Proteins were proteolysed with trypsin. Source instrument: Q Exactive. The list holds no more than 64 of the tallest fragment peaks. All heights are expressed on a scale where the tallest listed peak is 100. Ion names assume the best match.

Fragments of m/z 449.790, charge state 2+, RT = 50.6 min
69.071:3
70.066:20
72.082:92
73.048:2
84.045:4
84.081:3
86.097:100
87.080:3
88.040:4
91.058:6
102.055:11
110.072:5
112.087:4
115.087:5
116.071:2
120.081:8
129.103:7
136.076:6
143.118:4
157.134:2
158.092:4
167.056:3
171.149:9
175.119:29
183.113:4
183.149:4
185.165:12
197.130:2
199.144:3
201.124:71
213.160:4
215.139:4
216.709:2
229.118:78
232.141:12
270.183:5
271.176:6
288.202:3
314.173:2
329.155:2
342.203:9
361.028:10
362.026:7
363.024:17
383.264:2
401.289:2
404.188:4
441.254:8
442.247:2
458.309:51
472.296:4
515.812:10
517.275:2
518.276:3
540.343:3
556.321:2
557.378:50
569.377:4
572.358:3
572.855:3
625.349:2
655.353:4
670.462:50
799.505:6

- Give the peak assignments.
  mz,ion
175.12,y1 +R
288.20,y2 +L
401.29,y3 +L
458.31,y4 +G
557.38,y5 +V
670.46,y6 +I
799.51,y7 +E
229.12,b2 +VE
342.20,b3 +I
158.09,y1-NH3
271.18,y2-NH3
201.12,a2
185.17,int. IV-CO
213.16,int. IV
270.18,int. IVG
383.26,int. IVGL
72.08,Imm-V
84.05,Imm-E-H2O
86.10,Imm-L/I
102.06,Imm-E
112.09,Imm-R-NH3

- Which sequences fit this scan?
  VEIVGLLR [0.99]